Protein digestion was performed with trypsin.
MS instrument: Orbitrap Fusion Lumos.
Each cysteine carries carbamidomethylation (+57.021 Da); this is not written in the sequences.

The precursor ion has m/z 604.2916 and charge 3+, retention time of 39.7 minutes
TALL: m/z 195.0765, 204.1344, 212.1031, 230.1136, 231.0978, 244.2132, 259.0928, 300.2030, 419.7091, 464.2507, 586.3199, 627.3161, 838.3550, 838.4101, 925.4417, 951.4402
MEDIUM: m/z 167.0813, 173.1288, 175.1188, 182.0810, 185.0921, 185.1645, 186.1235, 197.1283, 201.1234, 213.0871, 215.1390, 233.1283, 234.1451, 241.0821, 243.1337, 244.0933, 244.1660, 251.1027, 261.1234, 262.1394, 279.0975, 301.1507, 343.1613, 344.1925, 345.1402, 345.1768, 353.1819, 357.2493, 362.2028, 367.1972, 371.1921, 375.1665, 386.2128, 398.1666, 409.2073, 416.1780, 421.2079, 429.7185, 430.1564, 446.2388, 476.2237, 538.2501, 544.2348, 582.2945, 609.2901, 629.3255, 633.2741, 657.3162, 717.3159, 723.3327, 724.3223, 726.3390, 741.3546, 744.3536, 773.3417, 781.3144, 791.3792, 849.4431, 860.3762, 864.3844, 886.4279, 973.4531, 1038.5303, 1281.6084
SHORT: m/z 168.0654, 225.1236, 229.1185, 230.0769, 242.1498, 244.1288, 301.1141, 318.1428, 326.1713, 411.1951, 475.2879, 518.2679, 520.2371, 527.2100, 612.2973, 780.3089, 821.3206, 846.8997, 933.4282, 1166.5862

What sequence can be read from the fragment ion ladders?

The precursor sits at m/z 604.2916 with charge 3+, so the neutral mass is 1809.853 Da.

y ladder (C-terminus first), start = water + proton (19.018):
y2 204.1344: +185.1166 = possibly G + K (order not shown)
y3 367.1972: +163.0628 = Y
y4 464.2507: +97.0535 = P
y5 627.3161: +163.0654 = Y
y6 741.3546: +114.0385 = N
y7 838.4101: +97.0555 = P
y8 925.4417: +87.0316 = S
y9 1038.5303: +113.0886 = L/I
y10 1166.5862: +128.0559 = Q
y11 1281.6084: +115.0222 = D
Intact peptide (MH+) less the final y ion: 529.25 = an open gap

b series, reading in from the N-terminus, initial value a proton (1.007):
b2 230.1136: +229.1063 = possibly Q + T (order not shown)
b3 345.1402: +115.0266 = D
b? 773.3417: +428.2015 = an open gap
b? 886.4279: +113.0862 = L/I
b? 973.4531: +87.0252 = S

From b 345.1402, y 1281.6084 and the neutral mass: 185.12 = possibly G + K (order not shown)

Partial sequence: [229.1063 Da]D[185.12 Da]DQLSPNYPY[185.1166 Da]. L = Leu or Ile.

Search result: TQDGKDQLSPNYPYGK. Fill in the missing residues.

- TQ: calculated 229.106, observed 229.1063
- GK: calculated 185.116, observed 185.12
- GK: calculated 185.116, observed 185.1166
Whole peptide: calculated 1809.853 Da, measured 1809.853.

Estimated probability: 99%
Fragment annotation:
ion	m/z
y2	204.1344
y3	367.1972
y4	464.2507
y5	627.3161
y6	741.3546
y7	838.4101
y7++	419.7091
y8	925.4417
y9	1038.5303
y10	1166.5862
y11	1281.6084
y14++	791.3792
b2	230.1136
b3	345.1402
b7	773.3417
b8	886.4279
b9	973.4531
y2-H2O	186.1235
y4-H2O	446.2388
y7-NH3++	411.1951
y15-NH3++	846.8997
b2-H2O	212.1031
b2-NH3	213.0871
int QDG	301.1141
int DGK	301.1507
int PYG	318.1428
int PNY	375.1665
int DGKD	416.1780
Looks chimeric with: EEIDNAEFDK (2+, m/z 605.27): b2 259.0928, y2 262.1394, y3 409.2073, y4 538.2501, y5 609.2901, y6 723.3327, y7 838.3550, y8 951.4402